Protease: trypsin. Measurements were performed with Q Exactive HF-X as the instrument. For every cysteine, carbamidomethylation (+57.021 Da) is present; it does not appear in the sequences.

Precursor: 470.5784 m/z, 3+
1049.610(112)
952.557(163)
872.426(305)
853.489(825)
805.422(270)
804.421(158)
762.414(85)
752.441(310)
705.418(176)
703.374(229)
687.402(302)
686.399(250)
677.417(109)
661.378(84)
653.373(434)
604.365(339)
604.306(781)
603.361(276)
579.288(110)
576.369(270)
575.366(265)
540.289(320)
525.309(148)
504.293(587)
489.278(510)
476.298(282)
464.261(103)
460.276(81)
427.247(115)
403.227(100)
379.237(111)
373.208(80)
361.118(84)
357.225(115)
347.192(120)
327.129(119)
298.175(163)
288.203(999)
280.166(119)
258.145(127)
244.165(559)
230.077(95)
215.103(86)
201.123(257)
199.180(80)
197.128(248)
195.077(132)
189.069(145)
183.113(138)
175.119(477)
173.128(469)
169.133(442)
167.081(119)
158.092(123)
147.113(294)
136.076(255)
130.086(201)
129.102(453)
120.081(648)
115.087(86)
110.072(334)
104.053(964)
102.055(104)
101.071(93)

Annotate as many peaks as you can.
* 104.05 = immonium M
* 110.07 = immonium H
* 158.09 = y1-NH3
* 175.12 = y1
* 189.07 = b2
* 230.08 = int. GGD
* 280.17 = int. PVT-H2O
* 288.20 = y2
* 298.18 = int. PVT
* 327.13 = int. GGDP
* 361.12 = b4
* 403.23 = y3
* 427.25 = y7(2+)
* 525.31 = y9(2+)
* 540.29 = y4
* 653.37 = y5
* 752.44 = y6
* 853.49 = y7
* 952.56 = y8
* 1049.61 = y9

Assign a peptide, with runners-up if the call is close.
MGGDPVTVIHDIR
Certainty: very high, 99%

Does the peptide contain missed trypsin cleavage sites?
It has none.